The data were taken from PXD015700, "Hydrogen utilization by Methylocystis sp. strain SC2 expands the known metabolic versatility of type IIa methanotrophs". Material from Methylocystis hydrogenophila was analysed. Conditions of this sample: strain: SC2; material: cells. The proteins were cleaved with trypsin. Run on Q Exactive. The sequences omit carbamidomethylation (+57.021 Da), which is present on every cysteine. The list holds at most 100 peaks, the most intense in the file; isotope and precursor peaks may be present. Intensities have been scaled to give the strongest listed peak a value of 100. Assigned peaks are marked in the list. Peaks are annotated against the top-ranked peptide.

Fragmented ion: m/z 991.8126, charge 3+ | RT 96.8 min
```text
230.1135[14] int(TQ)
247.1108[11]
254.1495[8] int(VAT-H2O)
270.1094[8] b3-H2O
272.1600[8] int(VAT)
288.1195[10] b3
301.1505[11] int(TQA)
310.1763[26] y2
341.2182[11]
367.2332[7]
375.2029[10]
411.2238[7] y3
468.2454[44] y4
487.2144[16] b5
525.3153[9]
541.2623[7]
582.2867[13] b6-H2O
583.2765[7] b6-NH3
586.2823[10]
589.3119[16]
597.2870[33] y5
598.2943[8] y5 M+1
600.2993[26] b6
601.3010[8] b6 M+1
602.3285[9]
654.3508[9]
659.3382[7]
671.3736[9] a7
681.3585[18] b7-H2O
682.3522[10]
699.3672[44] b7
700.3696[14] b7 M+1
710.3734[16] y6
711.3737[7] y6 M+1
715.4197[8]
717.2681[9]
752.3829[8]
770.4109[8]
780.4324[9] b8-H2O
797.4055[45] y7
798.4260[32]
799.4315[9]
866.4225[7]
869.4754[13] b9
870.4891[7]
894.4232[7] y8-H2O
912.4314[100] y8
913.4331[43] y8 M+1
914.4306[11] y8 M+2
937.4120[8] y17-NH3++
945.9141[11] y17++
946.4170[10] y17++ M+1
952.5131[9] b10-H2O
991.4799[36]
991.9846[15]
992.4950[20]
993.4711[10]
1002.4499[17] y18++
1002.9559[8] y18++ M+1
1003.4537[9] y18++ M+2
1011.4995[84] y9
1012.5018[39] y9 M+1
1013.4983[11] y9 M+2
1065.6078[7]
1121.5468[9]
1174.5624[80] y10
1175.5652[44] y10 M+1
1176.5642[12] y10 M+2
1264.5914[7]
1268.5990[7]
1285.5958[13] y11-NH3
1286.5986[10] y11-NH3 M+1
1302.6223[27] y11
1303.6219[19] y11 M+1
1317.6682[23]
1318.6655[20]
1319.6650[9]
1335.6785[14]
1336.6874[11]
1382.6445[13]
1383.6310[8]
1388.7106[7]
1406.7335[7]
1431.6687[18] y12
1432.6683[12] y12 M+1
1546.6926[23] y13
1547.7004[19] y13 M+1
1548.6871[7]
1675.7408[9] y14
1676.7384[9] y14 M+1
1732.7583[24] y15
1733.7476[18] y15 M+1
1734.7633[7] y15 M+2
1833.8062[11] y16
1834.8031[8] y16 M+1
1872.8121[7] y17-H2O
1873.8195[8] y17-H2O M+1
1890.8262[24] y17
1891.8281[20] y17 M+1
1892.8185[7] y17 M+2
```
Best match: GETQALVVATLGTGEDEQYVDSLEGTYK
Reliability: 0.99
Modified residues: none
Precursor error: +0.7 ppm
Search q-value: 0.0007
Protein: Polyribonucleotide nucleotidyltransferase (pnp, A0ABX6EIL4)
Residues whose order the peaks leave open: G1-T3, Q4-A5, V8-A9, Y27-K28